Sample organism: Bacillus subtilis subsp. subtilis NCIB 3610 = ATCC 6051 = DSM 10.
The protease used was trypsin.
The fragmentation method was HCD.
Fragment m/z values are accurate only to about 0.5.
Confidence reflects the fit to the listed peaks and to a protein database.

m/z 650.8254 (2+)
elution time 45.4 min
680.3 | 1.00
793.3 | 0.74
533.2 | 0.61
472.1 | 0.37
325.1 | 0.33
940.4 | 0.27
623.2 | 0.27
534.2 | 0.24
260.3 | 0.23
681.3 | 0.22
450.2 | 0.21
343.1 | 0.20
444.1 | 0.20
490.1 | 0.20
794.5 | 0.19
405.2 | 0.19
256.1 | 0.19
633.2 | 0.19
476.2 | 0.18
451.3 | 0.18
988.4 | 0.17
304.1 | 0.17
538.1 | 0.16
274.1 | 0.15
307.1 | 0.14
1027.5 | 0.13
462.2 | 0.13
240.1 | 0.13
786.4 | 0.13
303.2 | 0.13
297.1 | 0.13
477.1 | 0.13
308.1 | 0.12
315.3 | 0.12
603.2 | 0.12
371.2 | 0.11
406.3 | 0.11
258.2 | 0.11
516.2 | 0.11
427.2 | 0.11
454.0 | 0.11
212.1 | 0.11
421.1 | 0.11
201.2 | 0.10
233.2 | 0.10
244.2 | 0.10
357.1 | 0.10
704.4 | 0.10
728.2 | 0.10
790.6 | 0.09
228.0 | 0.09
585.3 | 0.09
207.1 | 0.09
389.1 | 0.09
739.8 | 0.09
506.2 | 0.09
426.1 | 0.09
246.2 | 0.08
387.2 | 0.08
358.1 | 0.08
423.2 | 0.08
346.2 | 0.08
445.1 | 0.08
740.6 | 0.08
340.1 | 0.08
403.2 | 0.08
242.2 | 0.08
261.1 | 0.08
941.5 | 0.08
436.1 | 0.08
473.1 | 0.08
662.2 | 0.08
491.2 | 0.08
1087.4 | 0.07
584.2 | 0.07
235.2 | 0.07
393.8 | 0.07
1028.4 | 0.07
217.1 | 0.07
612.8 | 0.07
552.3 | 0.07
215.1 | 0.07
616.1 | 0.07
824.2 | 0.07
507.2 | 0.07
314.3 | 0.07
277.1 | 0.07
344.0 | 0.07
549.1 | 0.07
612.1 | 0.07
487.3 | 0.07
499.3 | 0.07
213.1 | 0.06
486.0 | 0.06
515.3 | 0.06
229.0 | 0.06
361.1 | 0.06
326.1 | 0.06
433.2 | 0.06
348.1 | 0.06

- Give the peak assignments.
  260.3 y2 +IK, 389.1 y3 +E, 476.2 y4 +S, 533.2 y5 +G, 680.3 y6 +F, 793.3 y7 +L, 940.4 y8 +F, 1027.5 y9 +S, 274.1 b3 +EGS, 361.1 b4 +S, 371.2 y3-H2O, 516.2 y5-NH3, 662.2 y6-H2O, 343.1 b4-H2O, 490.1 b5-H2O, 603.2 b6-H2O, 491.2 b5-H2O iso1, 534.2 y5 iso1, 681.3 y6 iso1, 794.5 y7 iso1, 941.5 y8 iso1, 1028.4 y9 iso1

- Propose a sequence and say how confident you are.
  - EGSSFLFGSEIK - 99%